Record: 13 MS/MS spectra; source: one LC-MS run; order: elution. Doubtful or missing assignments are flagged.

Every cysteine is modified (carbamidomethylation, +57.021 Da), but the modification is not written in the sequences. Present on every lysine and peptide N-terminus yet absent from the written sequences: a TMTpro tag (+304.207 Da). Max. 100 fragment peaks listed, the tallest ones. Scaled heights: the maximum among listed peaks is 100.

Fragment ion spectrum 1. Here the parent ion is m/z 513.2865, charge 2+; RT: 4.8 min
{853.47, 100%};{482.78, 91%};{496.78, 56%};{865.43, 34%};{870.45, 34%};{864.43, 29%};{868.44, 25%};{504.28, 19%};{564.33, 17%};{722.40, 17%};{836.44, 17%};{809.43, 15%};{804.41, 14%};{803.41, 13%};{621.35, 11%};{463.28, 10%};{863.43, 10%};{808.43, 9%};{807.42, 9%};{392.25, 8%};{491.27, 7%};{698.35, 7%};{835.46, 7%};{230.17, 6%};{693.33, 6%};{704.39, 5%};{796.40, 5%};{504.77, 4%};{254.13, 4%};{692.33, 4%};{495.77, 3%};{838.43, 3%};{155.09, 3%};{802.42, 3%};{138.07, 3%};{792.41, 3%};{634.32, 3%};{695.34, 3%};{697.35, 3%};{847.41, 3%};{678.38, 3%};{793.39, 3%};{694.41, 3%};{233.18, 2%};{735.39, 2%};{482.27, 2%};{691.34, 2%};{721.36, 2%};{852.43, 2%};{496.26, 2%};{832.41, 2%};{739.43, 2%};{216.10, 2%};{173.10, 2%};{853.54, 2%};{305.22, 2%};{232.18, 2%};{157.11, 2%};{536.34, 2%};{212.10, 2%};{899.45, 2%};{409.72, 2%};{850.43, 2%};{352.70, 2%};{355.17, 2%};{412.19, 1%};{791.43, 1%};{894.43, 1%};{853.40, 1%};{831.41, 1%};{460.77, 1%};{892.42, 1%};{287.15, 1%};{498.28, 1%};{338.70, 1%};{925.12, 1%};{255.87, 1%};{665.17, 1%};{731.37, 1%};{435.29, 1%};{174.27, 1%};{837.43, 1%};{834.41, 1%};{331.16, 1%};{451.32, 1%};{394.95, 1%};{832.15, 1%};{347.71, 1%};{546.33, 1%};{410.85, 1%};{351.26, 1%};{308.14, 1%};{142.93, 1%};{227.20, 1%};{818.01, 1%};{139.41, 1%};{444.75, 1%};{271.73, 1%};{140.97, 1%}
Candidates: unassigned
Observed mass: 1024.558 Da

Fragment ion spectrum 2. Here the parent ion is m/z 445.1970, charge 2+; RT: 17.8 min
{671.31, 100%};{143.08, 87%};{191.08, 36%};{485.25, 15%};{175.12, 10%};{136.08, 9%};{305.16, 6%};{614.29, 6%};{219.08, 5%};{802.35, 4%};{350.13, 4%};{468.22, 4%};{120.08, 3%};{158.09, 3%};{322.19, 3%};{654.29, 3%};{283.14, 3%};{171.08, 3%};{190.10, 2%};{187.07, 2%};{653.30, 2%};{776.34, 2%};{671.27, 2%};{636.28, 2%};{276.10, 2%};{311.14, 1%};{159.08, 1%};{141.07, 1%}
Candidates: unidentified
Observed mass: 888.379 Da

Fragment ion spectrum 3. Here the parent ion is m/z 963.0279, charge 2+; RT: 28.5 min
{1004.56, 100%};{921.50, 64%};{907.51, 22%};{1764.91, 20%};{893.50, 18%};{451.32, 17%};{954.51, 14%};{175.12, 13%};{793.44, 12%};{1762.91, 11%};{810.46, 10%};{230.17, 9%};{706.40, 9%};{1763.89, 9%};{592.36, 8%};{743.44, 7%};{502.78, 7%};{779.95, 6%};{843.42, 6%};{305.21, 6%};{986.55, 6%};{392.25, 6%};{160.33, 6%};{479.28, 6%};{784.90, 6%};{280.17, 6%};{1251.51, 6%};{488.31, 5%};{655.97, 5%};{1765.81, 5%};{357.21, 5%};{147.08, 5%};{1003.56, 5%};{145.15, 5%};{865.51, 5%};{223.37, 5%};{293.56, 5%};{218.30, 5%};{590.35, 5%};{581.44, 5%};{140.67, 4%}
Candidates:
* SSLNSQPPTEEK (prob. 98%)
Precursor error: +0.7 ppm; Intensity explained: 61%; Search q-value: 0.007; Observed mass: 1924.041 Da
Interpreted peaks: 305.21 cleaved tag, 392.25 b1+, 451.32 y1+, 479.28 b2+, 502.78 y6++, 592.36 b3+, 706.40 b4+, 793.44 b5+, 893.50 a6+, 907.51 y5+, 921.50 b6+, 954.51 parent-NH3++, 986.55 y6-H2O+, 1004.56 y6+

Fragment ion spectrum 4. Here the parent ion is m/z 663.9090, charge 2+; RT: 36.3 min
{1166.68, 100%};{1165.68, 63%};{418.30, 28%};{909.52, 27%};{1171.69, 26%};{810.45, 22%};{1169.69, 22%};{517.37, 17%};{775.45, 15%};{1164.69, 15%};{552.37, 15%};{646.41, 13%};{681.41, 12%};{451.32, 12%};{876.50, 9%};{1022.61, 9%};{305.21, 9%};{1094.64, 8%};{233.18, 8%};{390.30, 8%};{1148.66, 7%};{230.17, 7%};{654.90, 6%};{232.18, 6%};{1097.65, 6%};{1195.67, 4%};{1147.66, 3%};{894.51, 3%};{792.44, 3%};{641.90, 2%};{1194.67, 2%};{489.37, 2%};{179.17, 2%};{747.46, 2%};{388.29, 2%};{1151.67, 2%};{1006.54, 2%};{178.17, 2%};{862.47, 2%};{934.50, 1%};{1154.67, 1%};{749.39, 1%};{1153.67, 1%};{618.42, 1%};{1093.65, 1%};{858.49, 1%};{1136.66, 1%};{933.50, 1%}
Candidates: not identified
Observed mass: 1325.803 Da

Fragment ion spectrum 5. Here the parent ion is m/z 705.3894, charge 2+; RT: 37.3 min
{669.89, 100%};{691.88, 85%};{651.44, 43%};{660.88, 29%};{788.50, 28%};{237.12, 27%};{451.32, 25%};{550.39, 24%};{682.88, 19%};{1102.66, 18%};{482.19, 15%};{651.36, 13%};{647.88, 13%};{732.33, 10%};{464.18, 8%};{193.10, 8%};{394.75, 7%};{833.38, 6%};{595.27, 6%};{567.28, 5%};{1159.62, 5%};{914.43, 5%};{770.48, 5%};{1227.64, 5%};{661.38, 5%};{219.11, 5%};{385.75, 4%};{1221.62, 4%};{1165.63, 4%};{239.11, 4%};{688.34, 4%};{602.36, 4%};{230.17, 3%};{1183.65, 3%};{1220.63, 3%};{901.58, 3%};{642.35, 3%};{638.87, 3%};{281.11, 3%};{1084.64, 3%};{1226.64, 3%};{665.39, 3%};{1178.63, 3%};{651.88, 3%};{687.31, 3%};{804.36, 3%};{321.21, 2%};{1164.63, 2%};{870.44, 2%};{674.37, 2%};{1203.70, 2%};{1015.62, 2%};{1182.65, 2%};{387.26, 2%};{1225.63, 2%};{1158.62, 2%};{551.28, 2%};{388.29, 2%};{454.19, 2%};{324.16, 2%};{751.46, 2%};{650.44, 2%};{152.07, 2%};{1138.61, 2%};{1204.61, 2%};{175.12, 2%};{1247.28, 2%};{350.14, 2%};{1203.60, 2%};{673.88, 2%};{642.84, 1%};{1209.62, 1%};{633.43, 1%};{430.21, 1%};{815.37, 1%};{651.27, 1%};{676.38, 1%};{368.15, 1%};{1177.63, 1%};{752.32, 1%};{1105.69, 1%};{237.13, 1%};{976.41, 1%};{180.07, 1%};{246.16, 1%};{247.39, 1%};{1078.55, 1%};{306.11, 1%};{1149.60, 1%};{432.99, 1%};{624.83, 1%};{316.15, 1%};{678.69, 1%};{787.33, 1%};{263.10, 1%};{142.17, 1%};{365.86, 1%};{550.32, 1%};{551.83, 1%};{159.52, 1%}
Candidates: not identified
Observed mass: 1408.764 Da

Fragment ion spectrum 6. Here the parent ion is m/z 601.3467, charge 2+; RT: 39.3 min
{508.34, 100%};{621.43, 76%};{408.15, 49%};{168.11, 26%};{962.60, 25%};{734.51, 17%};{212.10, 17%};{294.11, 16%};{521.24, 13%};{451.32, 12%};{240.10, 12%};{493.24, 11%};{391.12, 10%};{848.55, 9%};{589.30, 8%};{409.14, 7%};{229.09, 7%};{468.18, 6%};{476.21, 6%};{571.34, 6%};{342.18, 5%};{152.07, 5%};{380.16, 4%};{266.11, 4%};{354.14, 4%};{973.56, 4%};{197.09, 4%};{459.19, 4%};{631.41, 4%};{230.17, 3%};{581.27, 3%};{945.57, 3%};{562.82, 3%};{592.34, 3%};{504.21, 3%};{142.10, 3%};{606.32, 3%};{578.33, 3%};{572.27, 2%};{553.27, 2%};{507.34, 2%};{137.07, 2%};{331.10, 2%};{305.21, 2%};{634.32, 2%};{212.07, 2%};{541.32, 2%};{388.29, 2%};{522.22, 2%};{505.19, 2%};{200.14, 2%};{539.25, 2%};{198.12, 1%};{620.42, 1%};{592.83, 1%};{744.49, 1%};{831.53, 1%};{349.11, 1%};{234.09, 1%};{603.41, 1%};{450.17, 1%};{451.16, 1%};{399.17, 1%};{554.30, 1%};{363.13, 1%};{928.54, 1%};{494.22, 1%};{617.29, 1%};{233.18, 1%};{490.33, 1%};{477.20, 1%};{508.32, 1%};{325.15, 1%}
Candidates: not identified
Observed mass: 1200.679 Da

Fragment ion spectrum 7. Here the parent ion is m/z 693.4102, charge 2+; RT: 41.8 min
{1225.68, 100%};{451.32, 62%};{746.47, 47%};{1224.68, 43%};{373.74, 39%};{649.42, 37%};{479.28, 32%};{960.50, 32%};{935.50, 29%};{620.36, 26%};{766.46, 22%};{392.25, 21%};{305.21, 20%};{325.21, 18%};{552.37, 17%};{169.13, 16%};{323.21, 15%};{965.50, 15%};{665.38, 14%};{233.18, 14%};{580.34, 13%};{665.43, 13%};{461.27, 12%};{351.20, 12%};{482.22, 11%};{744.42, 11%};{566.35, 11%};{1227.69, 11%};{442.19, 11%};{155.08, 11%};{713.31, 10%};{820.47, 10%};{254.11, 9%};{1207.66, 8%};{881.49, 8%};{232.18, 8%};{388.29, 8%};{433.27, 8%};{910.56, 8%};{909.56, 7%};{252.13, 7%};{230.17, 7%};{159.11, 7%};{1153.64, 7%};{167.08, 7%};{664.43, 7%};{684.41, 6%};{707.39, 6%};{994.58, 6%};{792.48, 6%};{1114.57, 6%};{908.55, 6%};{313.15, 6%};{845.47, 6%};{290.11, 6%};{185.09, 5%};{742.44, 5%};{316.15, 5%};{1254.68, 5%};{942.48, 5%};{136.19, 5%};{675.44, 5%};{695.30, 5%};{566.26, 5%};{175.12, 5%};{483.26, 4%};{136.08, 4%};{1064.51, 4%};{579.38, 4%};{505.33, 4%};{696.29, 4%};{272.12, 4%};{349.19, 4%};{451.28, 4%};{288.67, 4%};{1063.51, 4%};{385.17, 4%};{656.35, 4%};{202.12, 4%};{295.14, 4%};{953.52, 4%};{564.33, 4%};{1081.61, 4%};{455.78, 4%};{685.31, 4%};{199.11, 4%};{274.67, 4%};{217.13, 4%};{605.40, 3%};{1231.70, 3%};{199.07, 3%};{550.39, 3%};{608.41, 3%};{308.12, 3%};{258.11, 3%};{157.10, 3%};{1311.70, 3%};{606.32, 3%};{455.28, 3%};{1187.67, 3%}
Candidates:
* SLDSLDK (prob. 45%)
* SLDSIDK (prob. 30%)
The I/L forms fit the peaks equally well.
Observed mass: 1384.806 Da
Interpreted peaks, assuming the first: 305.21 cleaved tag, 392.25 b1+, 451.32 y1+, 505.33 b2+, 566.35 y2+, 620.36 b3+, 684.41 parent-H2O++, 707.39 b4+, 766.46 y4+, 792.48 a5+, 820.47 b5+, 881.49 y5+, 935.50 b6+, 994.58 y6+

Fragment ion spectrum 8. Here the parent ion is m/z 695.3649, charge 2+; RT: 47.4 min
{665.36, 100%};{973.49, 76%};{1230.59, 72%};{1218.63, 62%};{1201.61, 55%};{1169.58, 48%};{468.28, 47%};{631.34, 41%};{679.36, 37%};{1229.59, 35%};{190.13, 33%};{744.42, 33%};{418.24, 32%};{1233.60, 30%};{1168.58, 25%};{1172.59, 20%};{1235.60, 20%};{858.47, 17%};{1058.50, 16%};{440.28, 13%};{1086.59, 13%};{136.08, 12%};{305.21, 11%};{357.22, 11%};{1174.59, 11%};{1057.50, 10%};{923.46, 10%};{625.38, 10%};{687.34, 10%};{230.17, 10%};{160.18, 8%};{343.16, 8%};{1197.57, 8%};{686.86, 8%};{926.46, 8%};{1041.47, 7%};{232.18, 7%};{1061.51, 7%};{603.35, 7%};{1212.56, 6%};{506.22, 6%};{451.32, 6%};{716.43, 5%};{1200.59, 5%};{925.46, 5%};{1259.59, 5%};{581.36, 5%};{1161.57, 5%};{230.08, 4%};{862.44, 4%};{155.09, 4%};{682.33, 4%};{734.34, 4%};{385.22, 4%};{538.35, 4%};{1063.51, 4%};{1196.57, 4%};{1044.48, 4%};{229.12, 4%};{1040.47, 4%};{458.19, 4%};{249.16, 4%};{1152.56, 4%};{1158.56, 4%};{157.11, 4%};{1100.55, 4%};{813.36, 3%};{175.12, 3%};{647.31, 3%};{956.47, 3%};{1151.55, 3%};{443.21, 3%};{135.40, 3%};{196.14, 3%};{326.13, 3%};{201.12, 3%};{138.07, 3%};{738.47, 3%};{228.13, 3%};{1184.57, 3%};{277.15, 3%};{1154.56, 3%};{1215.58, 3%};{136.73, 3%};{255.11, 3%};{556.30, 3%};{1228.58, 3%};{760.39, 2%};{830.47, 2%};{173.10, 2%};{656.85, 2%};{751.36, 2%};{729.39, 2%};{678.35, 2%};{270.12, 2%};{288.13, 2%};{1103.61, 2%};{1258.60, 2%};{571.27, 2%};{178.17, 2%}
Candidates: none found
Observed mass: 1388.715 Da

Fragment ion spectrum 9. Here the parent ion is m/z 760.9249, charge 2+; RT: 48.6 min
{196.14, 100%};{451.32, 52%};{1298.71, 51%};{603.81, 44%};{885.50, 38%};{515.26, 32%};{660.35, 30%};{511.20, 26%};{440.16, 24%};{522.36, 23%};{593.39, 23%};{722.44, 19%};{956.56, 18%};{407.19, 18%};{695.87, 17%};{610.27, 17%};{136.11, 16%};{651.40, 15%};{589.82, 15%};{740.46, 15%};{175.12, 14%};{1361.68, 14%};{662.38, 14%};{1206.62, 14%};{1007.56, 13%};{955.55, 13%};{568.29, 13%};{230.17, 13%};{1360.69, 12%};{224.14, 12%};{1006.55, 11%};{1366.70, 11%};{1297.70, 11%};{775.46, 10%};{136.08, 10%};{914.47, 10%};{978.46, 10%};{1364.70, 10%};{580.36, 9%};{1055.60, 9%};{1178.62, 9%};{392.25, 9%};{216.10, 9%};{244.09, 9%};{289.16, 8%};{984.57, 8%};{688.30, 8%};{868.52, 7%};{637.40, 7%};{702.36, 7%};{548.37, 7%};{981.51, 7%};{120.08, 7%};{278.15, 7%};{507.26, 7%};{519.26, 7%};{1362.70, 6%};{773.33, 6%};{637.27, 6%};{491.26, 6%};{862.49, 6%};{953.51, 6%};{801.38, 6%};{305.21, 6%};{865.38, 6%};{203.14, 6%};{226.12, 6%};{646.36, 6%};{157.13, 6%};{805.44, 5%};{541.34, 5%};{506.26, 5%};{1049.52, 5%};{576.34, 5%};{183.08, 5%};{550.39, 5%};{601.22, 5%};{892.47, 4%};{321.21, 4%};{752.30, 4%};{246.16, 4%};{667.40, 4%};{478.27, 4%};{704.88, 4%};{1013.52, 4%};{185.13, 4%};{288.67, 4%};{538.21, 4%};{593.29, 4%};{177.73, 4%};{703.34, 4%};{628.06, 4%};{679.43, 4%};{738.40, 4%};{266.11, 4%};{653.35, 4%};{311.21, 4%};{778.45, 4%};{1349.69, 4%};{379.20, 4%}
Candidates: no reliable match
Observed mass: 1519.835 Da

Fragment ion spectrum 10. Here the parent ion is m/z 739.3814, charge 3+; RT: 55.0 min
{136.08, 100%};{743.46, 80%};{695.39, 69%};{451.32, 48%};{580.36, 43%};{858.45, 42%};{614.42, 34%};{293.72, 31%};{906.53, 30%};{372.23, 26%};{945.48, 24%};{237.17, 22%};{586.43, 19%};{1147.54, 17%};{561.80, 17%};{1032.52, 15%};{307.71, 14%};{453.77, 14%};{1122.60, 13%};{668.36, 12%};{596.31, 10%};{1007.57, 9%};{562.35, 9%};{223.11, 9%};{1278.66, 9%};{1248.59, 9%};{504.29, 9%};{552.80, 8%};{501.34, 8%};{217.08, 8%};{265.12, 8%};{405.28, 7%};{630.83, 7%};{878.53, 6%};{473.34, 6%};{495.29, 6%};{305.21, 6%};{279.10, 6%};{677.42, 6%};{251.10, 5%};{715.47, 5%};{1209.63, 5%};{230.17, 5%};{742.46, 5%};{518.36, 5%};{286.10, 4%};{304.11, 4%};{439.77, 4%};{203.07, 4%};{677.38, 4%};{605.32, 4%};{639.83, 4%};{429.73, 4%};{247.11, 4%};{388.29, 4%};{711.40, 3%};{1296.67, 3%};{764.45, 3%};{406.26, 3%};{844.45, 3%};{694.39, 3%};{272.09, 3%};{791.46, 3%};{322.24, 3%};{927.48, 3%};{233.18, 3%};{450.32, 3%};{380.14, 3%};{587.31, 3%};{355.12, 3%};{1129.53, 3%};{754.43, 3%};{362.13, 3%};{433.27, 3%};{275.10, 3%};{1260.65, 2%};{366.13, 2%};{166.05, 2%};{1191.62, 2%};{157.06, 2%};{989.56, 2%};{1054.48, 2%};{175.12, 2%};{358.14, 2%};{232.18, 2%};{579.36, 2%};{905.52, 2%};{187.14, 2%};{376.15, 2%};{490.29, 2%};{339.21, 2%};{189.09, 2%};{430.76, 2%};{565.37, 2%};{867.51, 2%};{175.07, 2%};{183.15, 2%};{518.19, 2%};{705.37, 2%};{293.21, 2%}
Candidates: no confident match
Observed mass: 2215.122 Da

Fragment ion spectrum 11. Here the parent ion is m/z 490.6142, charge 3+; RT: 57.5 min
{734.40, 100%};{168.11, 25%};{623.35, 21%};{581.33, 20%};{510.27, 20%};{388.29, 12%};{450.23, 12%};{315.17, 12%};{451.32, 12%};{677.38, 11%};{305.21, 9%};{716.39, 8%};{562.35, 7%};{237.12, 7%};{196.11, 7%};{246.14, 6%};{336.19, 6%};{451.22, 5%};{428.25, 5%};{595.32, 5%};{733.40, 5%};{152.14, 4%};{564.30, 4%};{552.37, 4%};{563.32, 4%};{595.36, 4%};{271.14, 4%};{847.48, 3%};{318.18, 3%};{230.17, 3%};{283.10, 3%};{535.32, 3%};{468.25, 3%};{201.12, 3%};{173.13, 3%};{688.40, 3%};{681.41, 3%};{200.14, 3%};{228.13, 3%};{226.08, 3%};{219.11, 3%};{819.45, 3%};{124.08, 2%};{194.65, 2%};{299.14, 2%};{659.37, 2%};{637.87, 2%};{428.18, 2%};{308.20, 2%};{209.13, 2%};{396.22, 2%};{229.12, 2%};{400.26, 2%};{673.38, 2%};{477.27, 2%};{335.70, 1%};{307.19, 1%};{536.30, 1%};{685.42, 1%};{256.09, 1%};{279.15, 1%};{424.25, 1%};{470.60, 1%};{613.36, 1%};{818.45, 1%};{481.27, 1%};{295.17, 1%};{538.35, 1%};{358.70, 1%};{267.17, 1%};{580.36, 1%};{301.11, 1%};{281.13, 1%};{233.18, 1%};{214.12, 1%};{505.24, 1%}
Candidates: none found
Observed mass: 1468.821 Da

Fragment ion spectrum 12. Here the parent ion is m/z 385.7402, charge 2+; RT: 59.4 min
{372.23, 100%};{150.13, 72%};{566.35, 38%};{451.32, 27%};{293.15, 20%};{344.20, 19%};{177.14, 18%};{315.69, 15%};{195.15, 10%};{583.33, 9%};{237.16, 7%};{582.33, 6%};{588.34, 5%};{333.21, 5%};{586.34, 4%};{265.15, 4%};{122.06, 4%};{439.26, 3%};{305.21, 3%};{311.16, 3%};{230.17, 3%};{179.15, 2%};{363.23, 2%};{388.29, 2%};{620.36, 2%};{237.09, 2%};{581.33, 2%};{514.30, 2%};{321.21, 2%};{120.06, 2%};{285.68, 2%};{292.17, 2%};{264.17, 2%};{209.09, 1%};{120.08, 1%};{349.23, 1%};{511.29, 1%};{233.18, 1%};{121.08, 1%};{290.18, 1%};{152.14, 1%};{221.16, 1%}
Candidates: no reliable match
Observed mass: 769.466 Da

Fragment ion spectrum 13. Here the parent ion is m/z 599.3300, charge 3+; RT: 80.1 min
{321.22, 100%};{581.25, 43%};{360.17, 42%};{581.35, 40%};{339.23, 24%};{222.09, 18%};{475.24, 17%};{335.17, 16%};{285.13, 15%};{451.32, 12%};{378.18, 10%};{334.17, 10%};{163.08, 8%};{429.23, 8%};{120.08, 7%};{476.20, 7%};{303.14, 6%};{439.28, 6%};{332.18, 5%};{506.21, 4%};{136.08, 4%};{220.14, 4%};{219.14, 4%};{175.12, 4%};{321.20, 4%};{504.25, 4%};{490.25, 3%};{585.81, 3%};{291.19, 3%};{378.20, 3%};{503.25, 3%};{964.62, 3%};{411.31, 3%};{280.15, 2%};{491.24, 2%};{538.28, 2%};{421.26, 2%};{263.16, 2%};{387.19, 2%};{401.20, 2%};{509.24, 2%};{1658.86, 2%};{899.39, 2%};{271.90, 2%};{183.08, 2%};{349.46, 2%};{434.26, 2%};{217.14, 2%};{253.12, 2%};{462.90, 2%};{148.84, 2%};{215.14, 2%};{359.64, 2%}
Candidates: no reliable match
Observed mass: 1794.968 Da

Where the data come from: The sample was obtained from Mus musculus. Sample details: extract: streptavidin-enriched biotinylated proteins; fraction: fraction 4. Proteolysis: trypsin. Which fragmentation method? HCD.